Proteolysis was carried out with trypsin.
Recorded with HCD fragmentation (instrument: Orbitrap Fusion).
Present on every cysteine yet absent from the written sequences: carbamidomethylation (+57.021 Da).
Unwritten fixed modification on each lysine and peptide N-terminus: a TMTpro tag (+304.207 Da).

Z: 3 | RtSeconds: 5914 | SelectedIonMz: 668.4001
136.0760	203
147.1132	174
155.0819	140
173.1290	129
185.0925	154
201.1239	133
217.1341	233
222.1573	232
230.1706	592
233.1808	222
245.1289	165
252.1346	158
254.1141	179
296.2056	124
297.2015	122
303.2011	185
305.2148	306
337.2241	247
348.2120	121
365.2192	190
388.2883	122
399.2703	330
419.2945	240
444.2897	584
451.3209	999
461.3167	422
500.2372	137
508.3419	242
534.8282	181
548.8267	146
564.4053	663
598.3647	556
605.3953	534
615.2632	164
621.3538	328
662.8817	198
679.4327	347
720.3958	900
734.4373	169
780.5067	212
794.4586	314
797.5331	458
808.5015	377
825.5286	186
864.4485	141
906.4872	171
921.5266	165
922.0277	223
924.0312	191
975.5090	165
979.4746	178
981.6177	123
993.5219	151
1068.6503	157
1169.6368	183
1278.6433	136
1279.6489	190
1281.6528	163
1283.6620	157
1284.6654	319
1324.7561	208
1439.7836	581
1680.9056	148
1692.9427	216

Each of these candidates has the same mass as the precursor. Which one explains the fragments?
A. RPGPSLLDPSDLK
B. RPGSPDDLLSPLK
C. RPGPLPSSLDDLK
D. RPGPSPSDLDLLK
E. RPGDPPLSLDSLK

The peptide is RPGPLPSSLDDLK (C). Matched b and y ion counts: 8 for A, 5 for B, 11 for C, 5 for D and 5 for E.

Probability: 99%
Identified fragments: y1 at 451.3209, y2 at 564.4053, y3 at 679.4327, y4 at 794.4586, b1 at 461.3167, b5 at 825.5286, b8++ at 548.8267, b10 at 1324.7561, b10++ at 662.8817, b11 at 1439.7836, b11++ at 720.3958, b3-NH3 at 598.3647, b4-NH3++ at 348.2120, b5-NH3 at 808.5015, a5 at 797.5331, internal PGP at 252.1346, internal PGPL at 365.2192, internal PSSLD at 500.2372, internal PSSLDD at 615.2632, cleaved tag at 305.2148